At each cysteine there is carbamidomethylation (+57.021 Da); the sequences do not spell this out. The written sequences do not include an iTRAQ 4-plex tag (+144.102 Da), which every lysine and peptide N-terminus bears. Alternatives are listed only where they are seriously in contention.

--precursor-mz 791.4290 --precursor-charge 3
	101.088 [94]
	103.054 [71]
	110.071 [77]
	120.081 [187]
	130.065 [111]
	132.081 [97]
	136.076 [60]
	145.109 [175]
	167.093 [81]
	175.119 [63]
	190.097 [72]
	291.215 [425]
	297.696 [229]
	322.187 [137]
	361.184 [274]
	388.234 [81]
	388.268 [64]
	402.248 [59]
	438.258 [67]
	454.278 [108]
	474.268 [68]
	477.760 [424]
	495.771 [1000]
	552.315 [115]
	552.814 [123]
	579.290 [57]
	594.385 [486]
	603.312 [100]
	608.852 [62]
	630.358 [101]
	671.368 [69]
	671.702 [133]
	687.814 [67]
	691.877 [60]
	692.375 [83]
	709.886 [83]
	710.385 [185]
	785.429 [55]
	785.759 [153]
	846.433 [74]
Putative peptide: TDLEKDIISDTSGDFRK
Confidence: very strong
Molecular formula: C94[13C]9H170N25[15N]3O35
Mass error: +2.3 ppm
Intensity explained: 76%
Bonds covered: 10 of 16
Neutral mass: 2371.265 Da
Ion assignments:
120.081 imm F
145.109 whole tag
291.215 y(1)
297.696 y(3)^2+
361.184 b(2)
388.234 int KD
402.248 int EK
438.258 b(5)^2+
474.268 b(3)
477.760 y(7)^2+
495.771 b(6)^2+
552.315 b(7)^2+
552.814 b(7)^2+ iso1
594.385 y(3)
603.312 b(4)
608.852 b(8)^2+
630.358 int DLEK
671.368 y(15)^3+
671.702 y(15)^3+ iso1
691.877 y(11)^2+
692.375 y(11)^2+ iso1
709.886 b(10)^2+
785.429 precursor-H2O^3+
785.759 precursor-NH3^3+

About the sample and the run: Organism(s): Homo sapiens. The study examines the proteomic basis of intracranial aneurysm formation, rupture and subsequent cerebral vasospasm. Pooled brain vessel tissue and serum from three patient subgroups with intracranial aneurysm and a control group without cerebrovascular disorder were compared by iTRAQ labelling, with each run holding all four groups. Conditions of this sample: material: brain vessel tissue; groups in itraq mix: control and three intracranial aneurysm subgroups (pooled). Digestion protease: trypsin. Instrument: LTQ Orbitrap, HCD.